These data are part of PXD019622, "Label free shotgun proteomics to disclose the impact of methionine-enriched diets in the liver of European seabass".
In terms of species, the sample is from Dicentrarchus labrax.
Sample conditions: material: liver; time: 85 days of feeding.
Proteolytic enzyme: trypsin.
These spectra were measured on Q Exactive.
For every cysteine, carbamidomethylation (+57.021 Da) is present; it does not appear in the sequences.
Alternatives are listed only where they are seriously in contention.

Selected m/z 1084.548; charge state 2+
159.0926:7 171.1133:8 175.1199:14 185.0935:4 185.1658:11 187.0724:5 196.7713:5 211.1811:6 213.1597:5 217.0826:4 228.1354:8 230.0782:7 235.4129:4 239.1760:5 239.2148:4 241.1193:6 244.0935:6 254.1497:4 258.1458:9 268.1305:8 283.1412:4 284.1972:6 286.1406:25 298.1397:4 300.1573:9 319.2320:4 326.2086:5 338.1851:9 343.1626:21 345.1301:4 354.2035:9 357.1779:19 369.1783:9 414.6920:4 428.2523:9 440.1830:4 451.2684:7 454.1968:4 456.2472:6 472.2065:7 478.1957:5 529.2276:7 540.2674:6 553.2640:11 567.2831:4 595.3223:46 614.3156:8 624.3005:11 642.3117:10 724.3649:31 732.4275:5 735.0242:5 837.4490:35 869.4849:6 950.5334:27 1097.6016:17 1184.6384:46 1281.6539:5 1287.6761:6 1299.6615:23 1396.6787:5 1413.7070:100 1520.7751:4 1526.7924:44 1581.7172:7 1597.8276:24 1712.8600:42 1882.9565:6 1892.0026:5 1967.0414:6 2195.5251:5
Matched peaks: y(1) +R = 175.1199; y(2) +Y = 338.1851; y(3) +I = 451.2684; y(5) +GS = 595.3223; y(6) +E = 724.3649; y(7) +L = 837.4490; y(8) +L = 950.5334; y(9) +F = 1097.6016; y(10) +S = 1184.6384; y(11) +D = 1299.6615; y(12) +N = 1413.7070; y(13) +I = 1526.7924; y(14) +A = 1597.8276; y(15) +D = 1712.8600; y(17) +GL = 1882.9565; b(3) +DGI = 286.1406; b(4) +G = 343.1626; b(5) +L = 456.2472; b(7) +DA = 642.3117; y(11)-H2O = 1281.6539; y(12)-NH3 = 1396.6787; b(3)-H2O = 268.1305; b(6)-H2O = 553.2640; b(7)-H2O = 624.3005; a(3) = 258.1458; a(5) = 428.2523; a(7) = 614.3156; int. GI = 171.1133; int. DA = 187.0724; int. IN = 228.1354; int. ND = 230.0782; int. IGL = 284.1972; int. LDA = 300.1573; int. GLDA = 357.1779
Possible sequences:
- DGIGLDAINDSFLLEGSIYR: firm, 99%
PTMs: none
Calculated monoisotopic mass: 2167.0797 Da
Intensity explained: 76%
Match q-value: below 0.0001
Source protein: Farnesyl pyrophosphate synthase (fdps, A0A8C4EZ64)
Residues: 127-146
Taxon: Dicentrarchus labrax
Observed mass: 2167.081 Da